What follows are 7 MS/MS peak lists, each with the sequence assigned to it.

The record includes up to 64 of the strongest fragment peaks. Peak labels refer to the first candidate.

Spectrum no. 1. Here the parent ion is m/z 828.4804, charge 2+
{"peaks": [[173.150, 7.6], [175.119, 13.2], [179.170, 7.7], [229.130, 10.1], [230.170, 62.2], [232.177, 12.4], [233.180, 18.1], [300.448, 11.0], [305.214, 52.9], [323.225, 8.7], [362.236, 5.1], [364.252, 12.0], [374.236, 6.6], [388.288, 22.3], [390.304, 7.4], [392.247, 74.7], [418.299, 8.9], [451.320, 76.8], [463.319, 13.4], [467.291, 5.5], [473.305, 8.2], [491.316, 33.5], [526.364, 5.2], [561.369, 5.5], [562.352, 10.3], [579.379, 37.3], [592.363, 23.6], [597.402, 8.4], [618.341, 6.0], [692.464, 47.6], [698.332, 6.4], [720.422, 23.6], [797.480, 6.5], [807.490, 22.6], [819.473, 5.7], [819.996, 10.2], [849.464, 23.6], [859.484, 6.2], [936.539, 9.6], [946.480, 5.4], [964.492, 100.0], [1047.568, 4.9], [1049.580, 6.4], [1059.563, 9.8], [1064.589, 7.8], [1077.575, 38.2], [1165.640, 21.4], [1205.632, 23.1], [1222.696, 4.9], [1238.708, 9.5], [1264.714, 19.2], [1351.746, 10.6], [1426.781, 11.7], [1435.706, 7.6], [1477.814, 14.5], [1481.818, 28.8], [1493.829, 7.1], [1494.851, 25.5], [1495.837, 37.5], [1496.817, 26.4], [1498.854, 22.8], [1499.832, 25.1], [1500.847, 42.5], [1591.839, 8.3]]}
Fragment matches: 305.21 (cleaved tag); 364.25 (a1); 392.25 (b1); 451.32 (y1); 463.32 (a2); 473.31 (b2-H2O); 491.32 (b2); 561.37 (y2-H2O); 562.35 (y2-NH3); 579.38 (y2); 592.36 (b3); 692.46 (y3); 720.42 (b4); 807.49 (y4); 819.47 (p-H2O++); 849.46 (b5); 936.54 (y5); 946.48 (b6-H2O); 964.49 (b6); 1047.57 (y6-NH3); 1049.58 (a7); 1059.56 (b7-H2O); 1064.59 (y6); 1077.58 (b7); 1165.64 (y7); 1205.63 (b8); 1264.71 (y8)
Shortlist:
* [TMTpro]-SVTQEDIQK[TMTpro] (99%)
Mods: a TMTpro tag on the N-terminus and a TMTpro tag on K9
From protein: Xin actin-binding repeat-containing protein 2 (XIRP2, A4UGR9)

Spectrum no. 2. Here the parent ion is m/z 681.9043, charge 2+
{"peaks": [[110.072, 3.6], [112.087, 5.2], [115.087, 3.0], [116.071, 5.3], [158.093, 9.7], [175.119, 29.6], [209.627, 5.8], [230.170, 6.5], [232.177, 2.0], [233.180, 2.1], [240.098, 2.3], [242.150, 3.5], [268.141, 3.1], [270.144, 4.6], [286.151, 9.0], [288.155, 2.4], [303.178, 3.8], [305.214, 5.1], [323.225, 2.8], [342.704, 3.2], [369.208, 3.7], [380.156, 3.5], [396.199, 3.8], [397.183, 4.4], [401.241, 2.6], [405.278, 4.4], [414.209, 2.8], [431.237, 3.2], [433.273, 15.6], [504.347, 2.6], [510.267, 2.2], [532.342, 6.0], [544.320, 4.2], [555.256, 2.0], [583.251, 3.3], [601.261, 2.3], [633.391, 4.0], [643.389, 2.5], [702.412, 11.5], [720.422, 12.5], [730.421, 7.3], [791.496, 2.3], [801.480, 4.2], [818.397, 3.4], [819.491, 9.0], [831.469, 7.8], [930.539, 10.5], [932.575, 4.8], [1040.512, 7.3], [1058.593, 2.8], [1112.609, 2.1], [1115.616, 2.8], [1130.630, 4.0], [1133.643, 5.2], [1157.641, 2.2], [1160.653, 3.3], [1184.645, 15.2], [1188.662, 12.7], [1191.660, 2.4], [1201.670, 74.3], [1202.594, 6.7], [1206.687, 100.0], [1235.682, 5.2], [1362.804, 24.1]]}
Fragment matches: 112.09 (imm(R-NH3)); 158.09 (y1-NH3); 175.12 (y1); 270.14 (internal VTS-H2O); 286.15 (y2-NH3); 288.16 (internal VTS); 303.18 (y2); 305.21 (cleaved tag); 401.24 (internal TSVL); 405.28 (a1); 414.21 (y3-NH3); 431.24 (y3); 433.27 (b1); 504.35 (a2); 532.34 (b2); 544.32 (y4); 633.39 (b3); 643.39 (y5); 702.41 (b4-H2O); 720.42 (b4); 730.42 (y6); 791.50 (a5); 801.48 (b5-H2O); 819.49 (b5); 831.47 (y7); 930.54 (y8); 932.58 (b6); 1362.80 (p)
Shortlist:
* [TMTpro]-QVTSVLQQR (99%)
Mods: a TMTpro tag on the N-terminus
From protein: Nostrin (NOSTRIN, Q8IVI9)

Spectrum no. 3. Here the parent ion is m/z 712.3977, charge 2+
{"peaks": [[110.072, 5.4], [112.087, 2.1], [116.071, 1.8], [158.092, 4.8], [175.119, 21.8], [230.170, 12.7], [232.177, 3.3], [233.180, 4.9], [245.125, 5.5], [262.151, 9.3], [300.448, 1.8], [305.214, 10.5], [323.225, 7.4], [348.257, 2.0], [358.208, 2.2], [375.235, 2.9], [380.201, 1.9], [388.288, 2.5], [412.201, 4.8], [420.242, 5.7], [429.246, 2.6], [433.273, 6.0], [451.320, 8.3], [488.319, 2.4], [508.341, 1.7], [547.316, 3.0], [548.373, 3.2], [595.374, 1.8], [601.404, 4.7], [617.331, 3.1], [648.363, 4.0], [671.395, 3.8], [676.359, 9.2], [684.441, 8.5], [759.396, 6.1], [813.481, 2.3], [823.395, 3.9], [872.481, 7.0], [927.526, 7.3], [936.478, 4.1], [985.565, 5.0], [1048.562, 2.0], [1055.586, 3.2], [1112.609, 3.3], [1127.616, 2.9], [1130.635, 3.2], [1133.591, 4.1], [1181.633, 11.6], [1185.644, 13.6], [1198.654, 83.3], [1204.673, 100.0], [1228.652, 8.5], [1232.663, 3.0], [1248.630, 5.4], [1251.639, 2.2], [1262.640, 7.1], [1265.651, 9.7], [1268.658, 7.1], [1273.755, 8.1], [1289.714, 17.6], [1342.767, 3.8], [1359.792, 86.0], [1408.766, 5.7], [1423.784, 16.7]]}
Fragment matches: 112.09 (imm(R-NH3)); 158.09 (y1-NH3); 175.12 (y1); 245.13 (y2-NH3); 262.15 (y2); 305.21 (cleaved tag); 358.21 (y3-NH3); 375.24 (y3); 433.27 (b1); 488.32 (y4); 547.32 (b2); 601.40 (y5); 648.36 (a3); 676.36 (b3); 684.44 (y6-CH4SO); 759.40 (b4-CH4SO); 813.48 (y7-CH4SO); 823.40 (b4); 872.48 (b5-CH4SO); 927.53 (y8-CH4SO); 936.48 (b5); 985.57 (b6-CH4SO); 1232.66 (b8-NH3); 1423.78 (p)
Shortlist:
* [TMTpro]-QNEM[Oxidation]LLLSR (90%)
Mods: a TMTpro tag on the N-terminus and oxidation on M4
From protein: Serine/threonine/tyrosine-interacting-like protein 2 (STYXL2, Q5VZP5)

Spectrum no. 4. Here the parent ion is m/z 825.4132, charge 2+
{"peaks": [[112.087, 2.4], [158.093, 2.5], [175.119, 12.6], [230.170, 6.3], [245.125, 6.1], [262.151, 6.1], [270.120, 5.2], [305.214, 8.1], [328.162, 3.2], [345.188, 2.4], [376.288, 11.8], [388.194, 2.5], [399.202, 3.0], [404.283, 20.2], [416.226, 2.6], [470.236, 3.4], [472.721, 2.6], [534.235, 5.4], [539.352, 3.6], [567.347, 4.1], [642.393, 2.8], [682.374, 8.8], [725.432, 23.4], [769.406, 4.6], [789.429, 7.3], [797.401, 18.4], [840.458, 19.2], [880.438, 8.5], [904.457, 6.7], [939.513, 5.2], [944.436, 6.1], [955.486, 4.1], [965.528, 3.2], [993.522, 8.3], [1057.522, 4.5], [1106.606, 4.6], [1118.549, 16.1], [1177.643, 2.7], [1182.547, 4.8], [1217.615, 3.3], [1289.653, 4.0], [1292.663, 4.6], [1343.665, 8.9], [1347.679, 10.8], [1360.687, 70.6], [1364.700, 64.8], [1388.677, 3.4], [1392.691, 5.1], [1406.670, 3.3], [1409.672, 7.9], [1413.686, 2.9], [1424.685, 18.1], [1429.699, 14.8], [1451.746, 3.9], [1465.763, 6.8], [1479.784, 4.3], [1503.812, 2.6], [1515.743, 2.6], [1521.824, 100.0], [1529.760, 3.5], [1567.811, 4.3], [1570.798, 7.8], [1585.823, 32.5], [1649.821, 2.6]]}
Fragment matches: 112.09 (imm(R-NH3)); 158.09 (y1-NH3); 175.12 (y1); 245.13 (y2-NH3); 262.15 (y2); 305.21 (cleaved tag); 345.19 (y6-NH3++); 376.29 (a1); 404.28 (b1); 416.23 (y4-CH4SO); 539.35 (a2); 567.35 (b2); 642.39 (y6-CH4SO); 682.37 (b3); 769.41 (a4); 789.43 (y7-CH4SO); 797.40 (b4); 880.44 (b5-CH4SO); 904.46 (y8-CH4SO); 944.44 (b5); 993.52 (b6-CH4SO); 1057.52 (b6); 1106.61 (b7-CH4SO); 1177.64 (b8-CH4SO); 1182.55 (y10-CH4SO); 1360.69 (a9); 1388.68 (b9); 1649.82 (p)
Shortlist:
* [TMTpro]-VYDDM[Oxidation]ILAM[Oxidation]SR (99%)
Mods: a TMTpro tag on the N-terminus, oxidation on M5 and oxidation on M9
From protein: Myomesin-2 (MYOM2, P54296)

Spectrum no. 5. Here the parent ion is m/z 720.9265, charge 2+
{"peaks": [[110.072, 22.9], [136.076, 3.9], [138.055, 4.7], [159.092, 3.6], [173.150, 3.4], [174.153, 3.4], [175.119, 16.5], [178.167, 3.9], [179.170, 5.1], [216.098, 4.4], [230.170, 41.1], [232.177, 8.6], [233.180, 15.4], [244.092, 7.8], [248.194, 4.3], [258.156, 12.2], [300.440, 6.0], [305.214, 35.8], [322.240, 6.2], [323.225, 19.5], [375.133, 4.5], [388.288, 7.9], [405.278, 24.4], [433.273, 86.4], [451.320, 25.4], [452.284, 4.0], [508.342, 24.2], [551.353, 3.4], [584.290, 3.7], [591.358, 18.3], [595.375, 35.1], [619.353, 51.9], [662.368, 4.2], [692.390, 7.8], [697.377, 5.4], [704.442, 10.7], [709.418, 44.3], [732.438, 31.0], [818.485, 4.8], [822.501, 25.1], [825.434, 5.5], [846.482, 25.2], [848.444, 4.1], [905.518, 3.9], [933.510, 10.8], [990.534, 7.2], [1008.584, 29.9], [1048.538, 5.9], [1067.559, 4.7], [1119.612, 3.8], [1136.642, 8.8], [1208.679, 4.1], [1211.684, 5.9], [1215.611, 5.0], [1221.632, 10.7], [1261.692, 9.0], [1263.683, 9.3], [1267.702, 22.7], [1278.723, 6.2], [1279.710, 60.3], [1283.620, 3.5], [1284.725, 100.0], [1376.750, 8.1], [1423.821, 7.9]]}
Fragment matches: 159.09 (imm(W)); 305.21 (cleaved tag); 405.28 (a1); 433.27 (b1); 451.32 (y1); 508.34 (y2); 591.36 (a2); 595.38 (y3); 619.35 (b2); 692.39 (y4-NH3); 704.44 (a3); 709.42 (y4); 732.44 (b3); 818.49 (a4); 822.50 (y5); 846.48 (b4); 905.52 (a5); 933.51 (b5); 990.53 (b6); 1008.58 (y6)
Shortlist:
* [TMTpro]-QWLNSGK[TMTpro] (99%)
Mods: a TMTpro tag on the N-terminus and a TMTpro tag on K7
From protein: Protein phosphatase 1 regulatory subunit 12B (PPP1R12B, O60237)

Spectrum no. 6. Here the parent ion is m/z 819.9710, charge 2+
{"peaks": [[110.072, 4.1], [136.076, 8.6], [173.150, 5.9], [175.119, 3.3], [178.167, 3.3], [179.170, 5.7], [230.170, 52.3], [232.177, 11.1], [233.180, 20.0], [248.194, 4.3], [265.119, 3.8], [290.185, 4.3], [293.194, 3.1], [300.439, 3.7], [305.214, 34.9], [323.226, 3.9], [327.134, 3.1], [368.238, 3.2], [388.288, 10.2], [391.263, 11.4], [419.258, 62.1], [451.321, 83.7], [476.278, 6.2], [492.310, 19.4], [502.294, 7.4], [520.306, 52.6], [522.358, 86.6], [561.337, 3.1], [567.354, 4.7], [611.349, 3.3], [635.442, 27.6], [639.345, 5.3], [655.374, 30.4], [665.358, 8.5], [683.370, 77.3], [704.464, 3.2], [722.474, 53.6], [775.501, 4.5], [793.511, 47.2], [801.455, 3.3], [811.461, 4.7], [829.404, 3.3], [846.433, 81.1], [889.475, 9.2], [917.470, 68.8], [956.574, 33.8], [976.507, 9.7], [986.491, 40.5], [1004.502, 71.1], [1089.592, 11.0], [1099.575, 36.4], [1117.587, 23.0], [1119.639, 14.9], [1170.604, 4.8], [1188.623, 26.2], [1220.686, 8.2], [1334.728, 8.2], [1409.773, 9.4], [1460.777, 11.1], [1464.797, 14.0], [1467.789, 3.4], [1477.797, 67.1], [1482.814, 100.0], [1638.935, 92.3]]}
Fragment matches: 136.08 (imm(Y)); 265.12 (internal TY); 305.21 (cleaved tag); 327.13 (internal YY); 391.26 (a1); 419.26 (b1); 451.32 (y1); 492.31 (a2); 502.29 (b2-H2O); 520.31 (b2); 522.36 (y2); 635.44 (y3); 655.37 (a3); 665.36 (b3-H2O); 683.37 (b3); 704.46 (y4-H2O); 722.47 (y4); 775.50 (y5-H2O); 793.51 (y5); 811.46 (p-NH3++); 829.40 (b4-NH3); 846.43 (b4); 889.48 (a5); 917.47 (b5); 956.57 (y6); 976.51 (a6); 986.49 (b6-H2O); 1004.50 (b6); 1089.59 (a7); 1099.58 (b7-H2O); 1117.59 (b7); 1119.64 (y7); 1170.60 (b8-H2O); 1188.62 (b8); 1220.69 (y8); 1638.94 (p)
Shortlist:
* [TMTpro]-NTYYASIAK[TMTpro] (99%)
Mods: a TMTpro tag on the N-terminus and a TMTpro tag on K9
From protein: Medium-chain specific acyl-CoA dehydrogenase, mitochondrial (ACADM, P11310)

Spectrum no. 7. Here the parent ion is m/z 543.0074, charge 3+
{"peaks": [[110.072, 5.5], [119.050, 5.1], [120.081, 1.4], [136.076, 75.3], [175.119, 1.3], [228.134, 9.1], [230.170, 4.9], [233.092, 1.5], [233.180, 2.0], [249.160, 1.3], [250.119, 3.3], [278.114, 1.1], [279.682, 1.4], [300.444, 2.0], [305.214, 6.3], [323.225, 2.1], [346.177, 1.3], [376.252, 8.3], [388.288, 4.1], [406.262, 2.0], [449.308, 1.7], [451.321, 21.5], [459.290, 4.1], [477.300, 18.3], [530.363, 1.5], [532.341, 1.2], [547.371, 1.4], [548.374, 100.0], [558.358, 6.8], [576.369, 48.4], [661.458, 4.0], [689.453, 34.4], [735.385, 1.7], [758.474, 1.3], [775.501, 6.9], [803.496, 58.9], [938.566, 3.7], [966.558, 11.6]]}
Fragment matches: 136.08 (imm(Y)); 228.13 (internal LN); 250.12 (internal NY-CO); 278.11 (internal NY); 305.21 (cleaved tag); 376.25 (b1); 449.31 (a2); 451.32 (y1); 459.29 (b2-H2O); 477.30 (b2); 530.36 (y2-H2O); 548.37 (y2); 558.36 (b3-H2O); 576.37 (b3); 661.46 (y3); 689.45 (b4); 775.50 (a5); 803.50 (b5); 938.57 (y5); 966.56 (b6)
Shortlist:
* [TMTpro]-ATVLNYLPK[TMTpro] (99%)
Mods: a TMTpro tag on the N-terminus and a TMTpro tag on K9

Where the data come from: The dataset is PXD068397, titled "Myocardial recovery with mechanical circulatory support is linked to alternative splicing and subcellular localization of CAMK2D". The sample analysed here came from Homo sapiens. Proteolysis was carried out with trypsin. Measured on Q Exactive HF-X. Fragments with a clear isotope pattern were recalculated as singly charged ions.